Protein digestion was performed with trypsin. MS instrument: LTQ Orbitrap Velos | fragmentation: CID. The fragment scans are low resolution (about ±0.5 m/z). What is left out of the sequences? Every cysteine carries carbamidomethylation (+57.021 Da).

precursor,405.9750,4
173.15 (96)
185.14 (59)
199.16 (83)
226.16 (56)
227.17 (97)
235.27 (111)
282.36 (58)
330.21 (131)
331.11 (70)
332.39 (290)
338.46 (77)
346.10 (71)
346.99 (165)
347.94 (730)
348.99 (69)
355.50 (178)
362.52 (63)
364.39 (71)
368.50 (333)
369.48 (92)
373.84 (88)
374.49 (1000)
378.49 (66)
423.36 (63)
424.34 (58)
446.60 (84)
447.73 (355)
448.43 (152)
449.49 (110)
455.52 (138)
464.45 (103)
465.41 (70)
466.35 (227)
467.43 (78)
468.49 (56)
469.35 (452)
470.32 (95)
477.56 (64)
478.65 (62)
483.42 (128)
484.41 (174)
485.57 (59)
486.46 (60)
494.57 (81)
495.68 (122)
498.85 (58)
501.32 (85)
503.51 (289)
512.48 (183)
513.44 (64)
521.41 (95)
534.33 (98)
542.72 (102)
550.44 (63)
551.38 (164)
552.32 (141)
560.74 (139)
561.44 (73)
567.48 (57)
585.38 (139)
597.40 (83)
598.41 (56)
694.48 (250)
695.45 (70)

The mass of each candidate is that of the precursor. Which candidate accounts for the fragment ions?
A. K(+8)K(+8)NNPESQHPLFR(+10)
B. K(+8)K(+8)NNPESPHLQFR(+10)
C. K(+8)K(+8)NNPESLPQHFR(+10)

Selected: C, K(+8)K(+8)NNPESLPQHFR(+10). In terms of matched b and y ions, the counts are 12 for A, 11 for B and 16 for C.

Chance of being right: 99%
Peak identities: 185.14 [y1], 332.39 [y2], 347.94 [y5 2+], 364.39 [b6 2+], 374.49 [y9 3+], 447.73 [y7 2+], 455.52 [b8-H2O 2+], 464.45 [b8 2+], 469.35 [y3], 470.32 [y3 isotope], 483.42 [b4-H2O], 484.41 [b4-NH3], 485.57 [b4-NH3 isotope], 501.32 [b4], 512.48 [y8 2+], 560.74 [y9 2+], 597.40 [y4], 694.48 [y5], 695.45 [y5 isotope]